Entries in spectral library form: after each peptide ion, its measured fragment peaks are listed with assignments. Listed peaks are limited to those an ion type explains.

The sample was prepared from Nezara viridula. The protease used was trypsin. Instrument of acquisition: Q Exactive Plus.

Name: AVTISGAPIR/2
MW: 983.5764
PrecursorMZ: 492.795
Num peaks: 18
70.066 100 imm(P)
72.081 44 imm(V)
74.061 19 imm(T)
86.097 65 imm(L/I)
143.118 80 a2
171.112 53 b2
175.119 15 y1
187.144 77 int(TI-CO)
201.123 71 int(VT)
215.139 23 int(TI)
254.149 39 b3-H2O
272.160 40 b3
367.234 11 b4-H2O
368.229 14 y3-NH3
385.255 16 y3
513.313 50 y5
713.431 38 y7
814.478 57 y8
Match confidence: almost certain

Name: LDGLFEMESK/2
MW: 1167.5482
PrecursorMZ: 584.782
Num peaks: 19
86.097 100 imm(L/I)
120.081 14 imm(F)
129.102 7 y1-H2O
147.113 4 y1
201.123 23 a2
229.118 27 b2
234.144 14 y2
261.090 3 int(EM)
277.118 8 int(FE)
286.139 38 b3
345.176 5 y3-H2O
363.187 8 y3
494.227 13 y4
605.259 4 y5-H2O
623.270 15 y5
770.336 43 y6
940.441 29 y8
1037.451 3 y9-H2O
1055.471 20 y9
Match confidence: almost certain